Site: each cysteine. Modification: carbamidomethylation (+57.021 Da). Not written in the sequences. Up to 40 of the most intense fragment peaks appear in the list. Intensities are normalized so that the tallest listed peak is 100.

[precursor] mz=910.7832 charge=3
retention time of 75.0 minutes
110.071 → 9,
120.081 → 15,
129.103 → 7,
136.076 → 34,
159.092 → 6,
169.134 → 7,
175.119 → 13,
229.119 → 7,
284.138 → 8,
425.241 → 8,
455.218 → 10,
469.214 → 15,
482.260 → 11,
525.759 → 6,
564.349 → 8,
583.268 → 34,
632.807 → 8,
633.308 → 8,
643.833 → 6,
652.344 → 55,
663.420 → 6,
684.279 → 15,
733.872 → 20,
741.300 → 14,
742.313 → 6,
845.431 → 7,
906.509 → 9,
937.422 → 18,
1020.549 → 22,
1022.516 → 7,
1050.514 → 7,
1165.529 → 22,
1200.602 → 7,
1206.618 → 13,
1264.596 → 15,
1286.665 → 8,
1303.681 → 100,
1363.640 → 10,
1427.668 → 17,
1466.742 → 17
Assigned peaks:
* 175.119 = y1 +R
* 564.349 = y4 +YLI
* 663.420 = y5 +V
* 906.509 = y7 +NE
* 1020.549 = y8 +N
* 1206.618 = y9 +W
* 1303.681 = y10 +P
* 652.344 = y10^2
* 1466.742 = y11 +Y
* 733.872 = y11^2
* 684.279 = b6
* 741.300 = b7 +G
* 937.422 = b9 +PV
* 469.214 = b9^2
* 1050.514 = b10 +L
* 525.759 = b10^2
* 1165.529 = b11 +D
* 583.268 = b11^2
* 1264.596 = b12 +V
* 632.807 = b12^2
* 1427.668 = b13 +Y
* 1286.665 = y10-17
* 643.833 = y10-17^2
* 1200.602 = b12-64
* 1022.516 = a10
* 229.119 = int. LD
* 284.138 = int. PW
* 425.241 = int. PVLD
* 110.071 = immonium H
* 136.076 = immonium Y
* 159.092 = immonium W
* 633.308 = b12^2 13C
Assignment: NHM(+15.99)N(+0.98)GIGPVLDVYPWNNEVYLIR (confidence 85%); alternatively N(+0.98)HM(+15.99)NGIGPVLDVYPWNNEVYLIR (confidence 10%)
Same sequence; the site is what is uncertain.
Precursor mass error: +0.2 ppm

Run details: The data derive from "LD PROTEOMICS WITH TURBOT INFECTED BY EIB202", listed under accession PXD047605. Source species: Scophthalmus maximus. Protease: trypsin. Instrument and fragmentation method: Q Exactive HF, HCD.